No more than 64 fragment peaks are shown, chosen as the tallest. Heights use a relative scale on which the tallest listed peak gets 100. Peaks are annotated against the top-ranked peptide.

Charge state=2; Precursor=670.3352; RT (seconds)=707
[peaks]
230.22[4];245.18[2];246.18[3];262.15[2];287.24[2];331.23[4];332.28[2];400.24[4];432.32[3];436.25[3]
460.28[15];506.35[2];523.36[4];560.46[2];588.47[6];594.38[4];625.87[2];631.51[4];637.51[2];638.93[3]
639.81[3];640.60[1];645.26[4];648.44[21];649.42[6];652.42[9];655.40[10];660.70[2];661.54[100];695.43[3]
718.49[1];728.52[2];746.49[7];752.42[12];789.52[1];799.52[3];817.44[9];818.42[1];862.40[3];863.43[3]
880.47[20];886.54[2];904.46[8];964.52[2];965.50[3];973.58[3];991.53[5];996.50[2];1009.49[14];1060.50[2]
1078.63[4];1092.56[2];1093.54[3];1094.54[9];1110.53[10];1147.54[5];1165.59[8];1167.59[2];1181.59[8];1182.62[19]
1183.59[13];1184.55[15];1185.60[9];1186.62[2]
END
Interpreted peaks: y2 at 262.15; y4 at 436.25; y5 at 523.36; y6 at 594.38; y7 at 695.43; y8 at 752.42; y9 at 880.47; y10 at 1009.49; b2 at 460.28; b3 at 588.47; b4 at 645.26; b5 at 746.49; b6 at 817.44; b7 at 904.46; b9 at 1078.63; b10 at 1165.59; y5-NH3 at 506.35; y9-H2O at 862.40; y9-NH3 at 863.43; b6-H2O at 799.52; b7-H2O at 886.54; b8-H2O at 973.58; b10-H2O at 1147.54; a2 at 432.32; p-H2O 2+ at 661.54; b6 M+1 at 818.42
ID: (+229.16)-TEQGTASSSSR, probability 0.99
PTMs: a TMT 6/10/11-plex tag on the N-terminus | Chemical formula: C49[13C]4H91N16[15N]O23 | Theoretical neutral mass: 1338.6578 Da | Precursor error: -1.5 ppm | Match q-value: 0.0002 | Protein match: Isoform 2 of Extracellular matrix organizing protein FRAS1 (FRAS1, Q86XX4-2) | Protein's organism: Homo sapiens | Order not shown by the fragments: none

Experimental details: The analysed material came from Homo sapiens. The proteins had been digested by trypsin. Fragmentation by CID; spectra measured on Orbitrap Fusion Lumos. Fragment tolerance: 0.5 m/z.